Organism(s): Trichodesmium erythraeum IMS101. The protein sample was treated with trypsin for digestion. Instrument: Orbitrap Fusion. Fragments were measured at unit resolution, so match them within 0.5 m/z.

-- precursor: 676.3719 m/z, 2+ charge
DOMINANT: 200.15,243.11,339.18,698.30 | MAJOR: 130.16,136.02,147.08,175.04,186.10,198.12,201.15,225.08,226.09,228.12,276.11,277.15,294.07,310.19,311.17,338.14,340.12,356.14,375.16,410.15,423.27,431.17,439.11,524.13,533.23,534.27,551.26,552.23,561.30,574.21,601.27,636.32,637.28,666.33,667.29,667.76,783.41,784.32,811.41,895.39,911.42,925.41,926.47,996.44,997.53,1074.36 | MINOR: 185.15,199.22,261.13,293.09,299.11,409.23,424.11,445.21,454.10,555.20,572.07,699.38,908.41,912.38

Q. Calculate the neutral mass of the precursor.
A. Taking the proton mass 1.00728 off the m/z and then multiplying by 2 gives 1350.729 Da.

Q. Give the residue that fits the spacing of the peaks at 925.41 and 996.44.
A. The spacing of 71.03 matches alanine (A), whose residue mass is 71.04.

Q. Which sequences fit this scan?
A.
* QNLANIFQYLK (0.95)

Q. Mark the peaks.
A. 698.30 [y5]; 339.18 [b3-NH3]; 243.11 [b2]; 423.27 [y3]; 356.14 [b3]; 996.44 [y8]; 636.32 [b6-H2O]; 147.08 [y1]; 226.09 [b2-NH3]; 783.41 [b7-H2O]; 225.08 [b2-H2O]; 911.42 [b8-H2O]; 410.15 [b4-NH3]; 534.27 [y4-NH3]; 811.41 [y6]; 533.23 [y4-H2O]; 551.26 [y4]; 524.13 [b5-NH3]; 338.14 [b3-H2O]; 925.41 [y7]; 136.02 [Imm-Y]; 997.53 [y8 iso1]; 699.38 [y5 iso1]; 409.23 [b4-H2O]; 555.20 [y9++]; 908.41 [y7-NH3]; 424.11 [y3 iso1]

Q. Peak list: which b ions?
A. b2 and b3.

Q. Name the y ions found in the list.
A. y1, y3, y4, y5, y6, y7, y8 and y9.

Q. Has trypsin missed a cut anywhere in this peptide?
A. Missed sites: 0.